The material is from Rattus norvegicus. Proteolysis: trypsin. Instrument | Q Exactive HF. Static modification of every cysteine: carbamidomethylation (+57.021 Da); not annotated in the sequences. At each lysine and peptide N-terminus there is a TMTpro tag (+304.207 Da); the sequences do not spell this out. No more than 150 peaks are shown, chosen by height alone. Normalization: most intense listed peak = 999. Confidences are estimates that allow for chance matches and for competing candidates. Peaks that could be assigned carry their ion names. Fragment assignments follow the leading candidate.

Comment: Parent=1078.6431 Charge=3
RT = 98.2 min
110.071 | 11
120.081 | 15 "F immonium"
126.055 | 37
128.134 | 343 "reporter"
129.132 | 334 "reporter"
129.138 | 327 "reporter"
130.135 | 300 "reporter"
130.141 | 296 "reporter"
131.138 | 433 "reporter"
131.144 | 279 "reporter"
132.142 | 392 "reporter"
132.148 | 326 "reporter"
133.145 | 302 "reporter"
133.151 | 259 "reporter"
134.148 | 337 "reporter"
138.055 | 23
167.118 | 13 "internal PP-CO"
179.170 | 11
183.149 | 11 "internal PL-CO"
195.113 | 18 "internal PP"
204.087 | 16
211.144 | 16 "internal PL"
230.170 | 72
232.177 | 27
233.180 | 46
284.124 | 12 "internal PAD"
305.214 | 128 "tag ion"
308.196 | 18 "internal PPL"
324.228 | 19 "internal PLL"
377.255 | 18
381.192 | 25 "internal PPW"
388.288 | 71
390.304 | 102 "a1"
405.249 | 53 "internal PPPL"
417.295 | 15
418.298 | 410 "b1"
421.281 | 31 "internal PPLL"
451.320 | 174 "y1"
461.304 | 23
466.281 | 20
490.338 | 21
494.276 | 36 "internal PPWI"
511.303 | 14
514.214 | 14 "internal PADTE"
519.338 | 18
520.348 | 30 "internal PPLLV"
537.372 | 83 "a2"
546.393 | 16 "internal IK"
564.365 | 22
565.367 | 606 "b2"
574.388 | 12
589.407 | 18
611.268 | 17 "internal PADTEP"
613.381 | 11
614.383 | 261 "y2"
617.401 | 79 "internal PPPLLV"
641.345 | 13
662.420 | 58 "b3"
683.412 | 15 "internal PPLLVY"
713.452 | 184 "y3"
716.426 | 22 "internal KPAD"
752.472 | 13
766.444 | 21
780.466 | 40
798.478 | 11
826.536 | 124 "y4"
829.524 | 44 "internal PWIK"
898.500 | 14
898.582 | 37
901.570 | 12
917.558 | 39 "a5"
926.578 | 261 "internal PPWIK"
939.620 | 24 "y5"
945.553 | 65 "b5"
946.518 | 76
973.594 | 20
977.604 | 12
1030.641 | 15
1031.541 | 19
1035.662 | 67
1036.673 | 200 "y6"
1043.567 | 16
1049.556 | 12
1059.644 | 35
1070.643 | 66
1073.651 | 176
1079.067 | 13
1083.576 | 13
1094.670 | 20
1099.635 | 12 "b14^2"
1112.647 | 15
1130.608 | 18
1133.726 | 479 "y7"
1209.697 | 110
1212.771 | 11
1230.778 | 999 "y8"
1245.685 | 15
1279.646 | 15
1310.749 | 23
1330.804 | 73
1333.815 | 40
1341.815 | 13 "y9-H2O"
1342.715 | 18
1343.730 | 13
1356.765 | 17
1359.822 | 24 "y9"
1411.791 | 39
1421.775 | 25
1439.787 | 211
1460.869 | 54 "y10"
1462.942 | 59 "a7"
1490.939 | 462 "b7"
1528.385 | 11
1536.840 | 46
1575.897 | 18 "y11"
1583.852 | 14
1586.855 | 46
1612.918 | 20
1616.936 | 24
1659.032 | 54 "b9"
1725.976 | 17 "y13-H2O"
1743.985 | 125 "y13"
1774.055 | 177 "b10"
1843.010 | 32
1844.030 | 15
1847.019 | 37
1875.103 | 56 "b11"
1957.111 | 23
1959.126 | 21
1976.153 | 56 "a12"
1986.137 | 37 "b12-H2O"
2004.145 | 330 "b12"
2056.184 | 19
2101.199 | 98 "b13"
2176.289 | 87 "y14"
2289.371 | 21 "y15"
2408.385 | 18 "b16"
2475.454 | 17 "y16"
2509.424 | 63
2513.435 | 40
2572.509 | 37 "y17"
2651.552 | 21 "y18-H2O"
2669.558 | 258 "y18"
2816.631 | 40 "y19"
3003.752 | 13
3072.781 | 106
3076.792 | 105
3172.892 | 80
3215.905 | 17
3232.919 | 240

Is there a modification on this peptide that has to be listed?
Nope.

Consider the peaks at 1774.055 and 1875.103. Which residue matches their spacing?
Subtraction gives 101.048, which matches the residue mass of threonine (T) (101.048).

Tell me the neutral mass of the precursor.
Multiplying (m/z − 1.00728) by 3 gives a neutral mass of 3232.907 Da.

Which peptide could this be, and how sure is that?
{"LFPPWIKPADTEPPPLLVYK": "almost certain"}

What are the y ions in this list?
y1, y2, y3, y4, y5, y6, y7, y8, y9, y10, y11, y13, y14, y15, y16, y17, y18 and y19.

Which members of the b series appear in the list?
b1, b2, b3, b5, b7, b9, b10, b11, b12, b13, b14 and b16.